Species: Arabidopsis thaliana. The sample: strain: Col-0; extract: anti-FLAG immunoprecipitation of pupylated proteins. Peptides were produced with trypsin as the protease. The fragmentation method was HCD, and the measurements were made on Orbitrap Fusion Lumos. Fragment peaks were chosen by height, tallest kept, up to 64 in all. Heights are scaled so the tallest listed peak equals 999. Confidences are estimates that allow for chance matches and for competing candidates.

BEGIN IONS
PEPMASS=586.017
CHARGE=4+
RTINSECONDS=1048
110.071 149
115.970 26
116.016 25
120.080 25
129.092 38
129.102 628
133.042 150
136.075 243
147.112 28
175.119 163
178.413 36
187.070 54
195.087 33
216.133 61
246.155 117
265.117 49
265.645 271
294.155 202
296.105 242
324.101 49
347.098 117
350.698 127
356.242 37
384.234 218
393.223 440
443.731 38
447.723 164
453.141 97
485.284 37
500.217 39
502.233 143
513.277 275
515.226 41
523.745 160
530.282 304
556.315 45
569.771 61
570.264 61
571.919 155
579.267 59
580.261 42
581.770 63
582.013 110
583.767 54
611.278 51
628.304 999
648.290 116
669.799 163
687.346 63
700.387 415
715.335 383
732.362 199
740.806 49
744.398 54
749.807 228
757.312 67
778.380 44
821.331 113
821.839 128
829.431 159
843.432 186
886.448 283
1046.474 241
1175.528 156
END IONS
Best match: RGGIEDSKC[+57.0215]YEC[+57.0215]GELGHFAR
Certainty: 0.99
Lower-ranked matches: none
Modifications: carbamidomethylation on C9 and carbamidomethylation on C12
Calculated mass: 2340.0375 Da
What each peak is:
- 110.071: Imm-H
- 120.080: Imm-F
- 133.042: Imm-C(cam)
- 136.075: Imm-Y
- 175.119: y(1)
- 187.070: internal GE
- 195.087: internal GH
- 216.133: internal SK
- 246.155: y(2)
- 265.645: y(4)(2+)
- 294.155: y(5)(2+)
- 296.105: internal C[+57.0215]Y-28
- 324.101: internal C[+57.0215]Y
- 350.698: y(6)(2+)
- 356.242: a(4)
- 384.234: b(4)
- 393.223: y(3)
- 443.731: y(8)(2+)
- 453.141: internal C[+57.0215]YE
- 485.284: a(5)
- 500.217: y(12)(3+)
- 502.233: b(9)(2+)
- 513.277: b(5)
- 515.226: y(9)-17(2+)
- 523.745: y(9)(2+)
- 530.282: y(4)
- 571.919: y(14)(3+)
- 579.267: y(10)-18(2+)
- 583.767: b(10)(2+)
- 611.278: b(6)-17
- 628.304: b(6)
- 648.290: b(11)(2+)
- 669.799: y(11)(2+)
- 700.387: y(6)
- 715.335: b(7)
- 740.806: y(12)-18(2+)
- 749.807: y(12)(2+)
- 821.331: b(14)(2+)
- 821.839: b(14)(2+) iso1
- 829.431: y(7)
- 843.432: b(8)
- 886.448: y(8)
- 1046.474: y(9)
- 1175.528: y(10)